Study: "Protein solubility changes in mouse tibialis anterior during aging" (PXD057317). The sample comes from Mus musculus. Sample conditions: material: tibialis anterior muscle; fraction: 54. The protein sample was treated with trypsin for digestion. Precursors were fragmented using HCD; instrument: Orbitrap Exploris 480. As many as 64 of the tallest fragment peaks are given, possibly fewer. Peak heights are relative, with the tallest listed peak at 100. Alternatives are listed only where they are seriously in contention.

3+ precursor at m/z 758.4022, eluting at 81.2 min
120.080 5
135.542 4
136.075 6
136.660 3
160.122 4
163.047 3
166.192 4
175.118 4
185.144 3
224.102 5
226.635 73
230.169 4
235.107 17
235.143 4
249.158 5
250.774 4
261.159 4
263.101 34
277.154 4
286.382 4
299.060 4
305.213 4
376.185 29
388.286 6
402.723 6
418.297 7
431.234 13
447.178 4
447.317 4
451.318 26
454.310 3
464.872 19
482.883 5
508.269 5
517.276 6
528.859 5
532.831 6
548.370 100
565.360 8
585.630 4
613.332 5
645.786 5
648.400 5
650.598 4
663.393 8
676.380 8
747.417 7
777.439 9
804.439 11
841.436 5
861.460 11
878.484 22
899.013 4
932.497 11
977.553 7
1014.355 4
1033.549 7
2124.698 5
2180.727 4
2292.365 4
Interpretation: (tmtpro)-LEEAGGATSAQIEM(ox)NK(tmtpro)
Estimated probability: 99%
Calculated monoisotopic mass: 2272.1866 Da
Mass error: -0.8 ppm
Cleavages seen: 10 of 15
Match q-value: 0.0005
Fragment annotation: 451.318 = y1 +K(tmtpro); 565.360 = y2 +N; 841.436 = y4 +EM(ox); 418.297 = b1 +(tmtpro)-L; 676.380 = b3 +EE; 747.417 = b4 +A; 804.439 = b5 +G; 861.460 = b6 +G; 932.497 = b7 +A; 1033.549 = b8 +T; 648.400 = y3-CH4SO; 777.439 = y4-CH4SO; 305.213 = intact tag